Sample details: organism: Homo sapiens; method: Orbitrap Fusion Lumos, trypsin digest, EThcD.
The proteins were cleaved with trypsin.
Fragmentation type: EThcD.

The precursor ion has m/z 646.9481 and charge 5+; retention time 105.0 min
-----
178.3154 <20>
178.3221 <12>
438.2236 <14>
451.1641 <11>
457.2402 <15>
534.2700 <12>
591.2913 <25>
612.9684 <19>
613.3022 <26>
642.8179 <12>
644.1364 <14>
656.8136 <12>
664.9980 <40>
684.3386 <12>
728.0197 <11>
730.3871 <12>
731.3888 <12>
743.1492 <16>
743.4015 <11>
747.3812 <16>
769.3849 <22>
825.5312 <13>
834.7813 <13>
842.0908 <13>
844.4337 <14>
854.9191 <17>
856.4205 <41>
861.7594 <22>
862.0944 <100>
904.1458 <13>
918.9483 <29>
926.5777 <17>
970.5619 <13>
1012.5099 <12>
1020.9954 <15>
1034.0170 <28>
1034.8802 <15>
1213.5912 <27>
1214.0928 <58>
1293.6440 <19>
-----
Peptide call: VYLEAHTPLNDDGTPSVVDKHTAVINALLK
Estimated probability: 60%
Measured neutral mass: 3229.704 Da
Identified fragments: c6 at 730.3871 | c21(3+) at 769.3849 | z8 at 825.5312 | z24(3+) at 834.7813 | z26(3+) at 904.1458 | z9 at 926.5777 | c19(2+) at 1020.9954